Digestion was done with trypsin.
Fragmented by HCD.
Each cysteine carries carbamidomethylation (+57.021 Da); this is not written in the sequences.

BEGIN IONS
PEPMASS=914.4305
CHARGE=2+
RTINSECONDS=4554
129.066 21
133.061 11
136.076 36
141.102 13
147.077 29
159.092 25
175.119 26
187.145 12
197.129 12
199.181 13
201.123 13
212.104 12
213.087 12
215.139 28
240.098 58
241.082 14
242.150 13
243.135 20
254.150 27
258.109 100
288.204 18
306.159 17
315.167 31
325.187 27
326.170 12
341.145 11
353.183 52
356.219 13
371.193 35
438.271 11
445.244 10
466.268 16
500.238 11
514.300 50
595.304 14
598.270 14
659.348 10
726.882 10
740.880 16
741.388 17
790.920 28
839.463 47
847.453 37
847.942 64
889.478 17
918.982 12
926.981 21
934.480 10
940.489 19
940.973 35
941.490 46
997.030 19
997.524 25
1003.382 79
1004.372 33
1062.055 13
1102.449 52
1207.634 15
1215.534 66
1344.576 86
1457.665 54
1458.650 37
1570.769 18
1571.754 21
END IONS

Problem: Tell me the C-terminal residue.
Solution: That is arginine (R).

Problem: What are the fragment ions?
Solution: 175.119 y1, 306.159 y2, 598.270 y4, 1003.382 y7, 1102.449 y8, 1215.534 y9, 1344.576 y10, 1457.665 y11, 258.109 b2, 371.193 b3, 240.098 b2-H2O, 241.082 b2-NH3, 353.183 b3-H2O, 466.268 b4-H2O, 595.304 b5-H2O, 215.139 internal IE-CO, 242.150 internal QI, 243.135 internal IE, 356.219 internal IIE, 136.076 imm. Y

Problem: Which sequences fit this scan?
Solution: EQIIELVNCMYEMR, 0.99

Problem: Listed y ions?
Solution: y1, y2, y4, y7, y8, y9, y10 and y11.

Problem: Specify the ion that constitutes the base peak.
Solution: m/z 258.109 is due to b2, that is, the first 2 residues (EQ), charge 1+.

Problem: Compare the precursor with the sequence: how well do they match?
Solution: The calculated value is m/z 914.4255, and the resulting error is +5.4 ppm.

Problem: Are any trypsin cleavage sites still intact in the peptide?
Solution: It has none.